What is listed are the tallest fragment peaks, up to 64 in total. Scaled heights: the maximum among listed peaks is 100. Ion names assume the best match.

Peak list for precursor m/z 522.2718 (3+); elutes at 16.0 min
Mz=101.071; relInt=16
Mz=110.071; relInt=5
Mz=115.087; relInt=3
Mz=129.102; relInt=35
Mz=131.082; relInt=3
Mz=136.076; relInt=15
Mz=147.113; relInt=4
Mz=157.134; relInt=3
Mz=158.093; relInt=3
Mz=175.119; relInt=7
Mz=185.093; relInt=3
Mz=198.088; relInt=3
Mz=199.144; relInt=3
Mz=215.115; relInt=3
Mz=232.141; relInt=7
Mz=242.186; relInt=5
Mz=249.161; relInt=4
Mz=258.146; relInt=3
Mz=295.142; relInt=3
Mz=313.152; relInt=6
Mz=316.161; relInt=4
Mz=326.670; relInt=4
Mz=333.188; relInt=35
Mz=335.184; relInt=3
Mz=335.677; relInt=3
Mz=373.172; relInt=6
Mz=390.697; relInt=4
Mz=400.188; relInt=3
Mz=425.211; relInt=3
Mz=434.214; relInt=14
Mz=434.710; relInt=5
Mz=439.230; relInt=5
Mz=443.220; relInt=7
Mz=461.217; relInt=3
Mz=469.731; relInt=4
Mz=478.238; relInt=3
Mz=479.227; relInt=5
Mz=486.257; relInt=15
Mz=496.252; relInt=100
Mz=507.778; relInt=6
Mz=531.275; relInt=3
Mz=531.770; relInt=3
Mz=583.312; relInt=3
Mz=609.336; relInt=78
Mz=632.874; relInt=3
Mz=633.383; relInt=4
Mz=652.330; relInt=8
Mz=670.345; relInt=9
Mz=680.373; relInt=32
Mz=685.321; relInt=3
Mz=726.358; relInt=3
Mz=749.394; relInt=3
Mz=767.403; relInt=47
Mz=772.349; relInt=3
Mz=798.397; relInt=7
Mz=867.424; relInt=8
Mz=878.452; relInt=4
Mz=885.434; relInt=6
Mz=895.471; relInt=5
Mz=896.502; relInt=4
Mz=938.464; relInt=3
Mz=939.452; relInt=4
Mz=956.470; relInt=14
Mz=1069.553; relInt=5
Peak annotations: 175.119 y1, 232.141 y2, 333.188 y3, 496.252 y4, 609.336 y5, 680.373 y6, 767.403 y7, 895.471 y8, 726.358 y13++, 242.186 b2, 486.257 b4, 583.312 b5, 670.345 b6, 335.677 b6++, 798.397 b7, 885.434 b8, 443.220 b8++, 956.470 b9, 1069.553 b10, 158.093 y1-NH3, 215.115 y2-NH3, 316.161 y3-NH3, 478.238 y4-H2O, 479.227 y4-NH3, 749.394 y7-H2O, 439.230 y8-H2O++, 531.275 y10-H2O++, 531.770 y10-NH3++, 652.330 b6-H2O, 326.670 b6-H2O++, 390.697 b7-H2O++, 867.424 b8-H2O, 434.214 b8-H2O++, 434.710 b8-NH3++, 938.464 b9-H2O, 939.452 b9-NH3, 469.731 b9-H2O++, 185.093 internal PS, 258.146 internal KE, 295.142 internal PSQ-H2O, 313.152 internal PSQ, 373.172 internal KED, 101.071 Q immonium, 136.076 Y immonium
Peptide call: IKEDPSQSALYTGR
Certainty: confident
Runners-up: n/a
Modifications: none | Calculated mass: 1563.7893 Da | Explained intensity: 84% | Cleavages seen: 12 of 13 | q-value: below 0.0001 | Protein match: Malate dehydrogenase (Oxaloacetate-decarboxylating) (NADP(+)) (Amuc_2106, B2UPN7) | Protein positions: 50-63 | Neutral mass: 1563.794 Da | Order not shown by the fragments: E3-D4

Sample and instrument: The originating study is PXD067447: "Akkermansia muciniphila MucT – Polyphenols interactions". Source organism: Akkermansia muciniphila ATCC BAA-835. Protease for the digest: trypsin. Acquisition details: instrument Orbitrap Exploris 480, fragmentation HCD.